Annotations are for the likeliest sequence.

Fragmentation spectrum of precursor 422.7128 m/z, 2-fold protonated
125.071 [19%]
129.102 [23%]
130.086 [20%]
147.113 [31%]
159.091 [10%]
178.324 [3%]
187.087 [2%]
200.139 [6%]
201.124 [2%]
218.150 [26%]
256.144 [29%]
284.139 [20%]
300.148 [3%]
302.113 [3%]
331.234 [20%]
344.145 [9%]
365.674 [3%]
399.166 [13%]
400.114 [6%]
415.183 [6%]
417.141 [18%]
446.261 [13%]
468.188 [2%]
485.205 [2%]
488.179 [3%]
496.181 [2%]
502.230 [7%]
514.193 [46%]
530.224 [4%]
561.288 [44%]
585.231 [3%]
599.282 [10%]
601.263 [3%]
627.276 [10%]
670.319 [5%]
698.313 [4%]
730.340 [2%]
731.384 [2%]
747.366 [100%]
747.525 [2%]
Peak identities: 147.113 = y1 | 218.150 = y2 | 331.234 = y3 | 446.261 = y4 | 561.288 = y5 | 747.366 = y6 | 284.139 = b2 | 399.166 = b3 | 514.193 = b4 | 627.276 = b5 | 698.313 = b6 | 129.102 = y1-H2O | 130.086 = y1-NH3 | 200.139 = y2-H2O | 201.124 = y2-NH3 | 730.340 = y6-NH3 | 365.674 = y6-NH3++ | 496.181 = b4-H2O | 256.144 = a2 | 599.282 = a5 | 670.319 = a6 | 302.113 = internal WD | 344.145 = internal DDI | 415.183 = internal DDIA | 417.141 = internal WDD | 530.224 = internal WDDI | 159.091 = imm. W
Peptide call: PWDDIAK - 99%
Mods: none; Elemental formula: C39H57N9O12; Calculated monoisotopic mass: 843.4127 Da; Share of listed intensity explained: 89%; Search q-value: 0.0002; Measured neutral mass: 843.411 Da; Termini: one end was not made by the enzyme; Order not fixed by the main ion series: none

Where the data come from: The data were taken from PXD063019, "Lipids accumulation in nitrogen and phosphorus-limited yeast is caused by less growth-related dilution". The study's record names Yarrowia lipolytica and Rhodotorula toruloides. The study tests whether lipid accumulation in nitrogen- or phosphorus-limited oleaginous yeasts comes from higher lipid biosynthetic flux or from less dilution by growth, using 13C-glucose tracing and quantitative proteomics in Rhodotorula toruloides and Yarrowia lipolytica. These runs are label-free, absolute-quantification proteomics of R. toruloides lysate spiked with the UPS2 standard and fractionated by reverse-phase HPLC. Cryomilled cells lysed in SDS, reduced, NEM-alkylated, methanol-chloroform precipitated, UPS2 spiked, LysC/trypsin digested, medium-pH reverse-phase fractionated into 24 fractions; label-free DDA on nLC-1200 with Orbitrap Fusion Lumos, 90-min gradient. The sample: strain: IFO0880; material: cells; method: label-free data-dependent acquisition, Orbitrap Fusion Lumos. Proteins were cut into peptides with trypsin. For these spectra the fragmentation method was HCD.